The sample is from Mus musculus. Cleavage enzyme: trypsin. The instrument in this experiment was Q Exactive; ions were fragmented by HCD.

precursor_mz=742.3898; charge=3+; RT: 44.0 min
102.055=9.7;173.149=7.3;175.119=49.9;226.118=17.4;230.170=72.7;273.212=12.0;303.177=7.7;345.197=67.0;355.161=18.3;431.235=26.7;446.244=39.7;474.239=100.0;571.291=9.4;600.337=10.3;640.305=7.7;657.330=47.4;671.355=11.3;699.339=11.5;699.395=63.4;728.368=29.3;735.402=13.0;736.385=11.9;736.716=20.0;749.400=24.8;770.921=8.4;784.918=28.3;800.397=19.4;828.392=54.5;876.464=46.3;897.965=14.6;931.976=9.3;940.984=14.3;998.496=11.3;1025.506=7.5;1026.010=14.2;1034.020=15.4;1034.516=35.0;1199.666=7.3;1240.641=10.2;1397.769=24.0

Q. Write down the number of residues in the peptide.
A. A total of 15 residues.

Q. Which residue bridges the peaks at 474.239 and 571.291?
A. Measured gap 97.052 versus residue mass 97.053: a match to proline (P).

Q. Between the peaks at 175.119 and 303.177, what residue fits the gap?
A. Peak-to-peak difference 128.058; matches glutamine (Q), residue mass 128.059.

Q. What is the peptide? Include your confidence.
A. (tmt)-DEPQEPTNK(tmt)APEQQR [99%]

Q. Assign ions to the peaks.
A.
175.119	y1
303.177	y2
431.235	y3
657.330	y5
728.368	y6
1199.666	y8
600.337	y8++
1397.769	y10
876.464	y13++
940.984	y14++
345.197	b1
474.239	b2
571.291	b3
828.392	b5
749.400	b9++
784.918	b10++
897.965	b12++
640.305	y5-NH3
931.976	y14-H2O++
446.244	a2
800.397	a5
736.385	prec-H2O+++
736.716	prec-NH3+++
226.118	int. PQ
355.161	int. EPQ
102.055	imm E
230.170	tag ion